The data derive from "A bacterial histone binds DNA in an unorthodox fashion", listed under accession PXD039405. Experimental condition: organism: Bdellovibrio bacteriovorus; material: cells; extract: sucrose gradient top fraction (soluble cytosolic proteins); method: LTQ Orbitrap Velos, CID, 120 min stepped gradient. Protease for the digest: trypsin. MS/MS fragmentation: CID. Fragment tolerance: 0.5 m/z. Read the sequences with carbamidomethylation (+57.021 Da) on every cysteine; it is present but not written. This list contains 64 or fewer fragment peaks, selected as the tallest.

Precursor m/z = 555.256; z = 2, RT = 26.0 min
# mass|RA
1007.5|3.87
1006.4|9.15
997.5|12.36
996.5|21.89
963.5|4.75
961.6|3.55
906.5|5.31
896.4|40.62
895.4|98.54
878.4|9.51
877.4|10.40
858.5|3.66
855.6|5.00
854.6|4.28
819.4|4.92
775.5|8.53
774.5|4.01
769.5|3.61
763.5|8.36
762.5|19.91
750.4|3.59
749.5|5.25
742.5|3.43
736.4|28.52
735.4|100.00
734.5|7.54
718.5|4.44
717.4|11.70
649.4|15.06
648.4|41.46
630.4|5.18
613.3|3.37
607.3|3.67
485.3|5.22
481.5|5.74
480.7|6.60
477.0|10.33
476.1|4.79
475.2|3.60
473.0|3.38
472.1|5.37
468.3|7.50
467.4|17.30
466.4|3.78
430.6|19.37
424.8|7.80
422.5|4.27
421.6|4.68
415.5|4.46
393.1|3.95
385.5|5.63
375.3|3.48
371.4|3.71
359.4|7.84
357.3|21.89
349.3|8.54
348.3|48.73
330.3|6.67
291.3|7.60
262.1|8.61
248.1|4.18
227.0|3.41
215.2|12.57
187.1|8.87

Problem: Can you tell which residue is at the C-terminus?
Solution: Lysine, i.e. K.

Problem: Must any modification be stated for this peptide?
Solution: None.

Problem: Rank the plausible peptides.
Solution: ITCSYHGSGK
How sure: secure, 99%
Alternative assignments: none in contention

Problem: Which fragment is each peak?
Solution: y7 = 735.4; y8 = 895.4; y4 = 348.3; y6 = 648.4; y8 M+1 = 896.4; y7 M+1 = 736.4; b3-H2O = 357.3; y9 = 996.5; b6 = 762.5; y5-H2O = 467.4; y6 M+1 = 649.4; b2 = 215.2; y9 M+1 = 997.5; y7-H2O = 717.4; y8-H2O = 877.4; a2 or y2-NH3 = 187.1; b6 M+1 = 763.5; y3 = 291.3; y4-H2O = 330.3; b8 = 906.5; y5 = 485.3; y6-H2O = 630.4; b7 = 819.4; b9 = 963.5; y7-H2O M+1 = 718.5; b5-H2O = 607.3; b3 = 375.3

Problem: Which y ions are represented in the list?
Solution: y3, y4, y5, y6, y7, y8 and y9.

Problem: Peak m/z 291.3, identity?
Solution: What appears at m/z 291.3 is y3, namely the last 3 residues (SGK), charge 1+.

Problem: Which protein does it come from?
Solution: PA14 domain-containing protein (B9G79_03450, A0A1Z3N5E0, Bdellovibrio bacteriovorus), residues 35 to 44.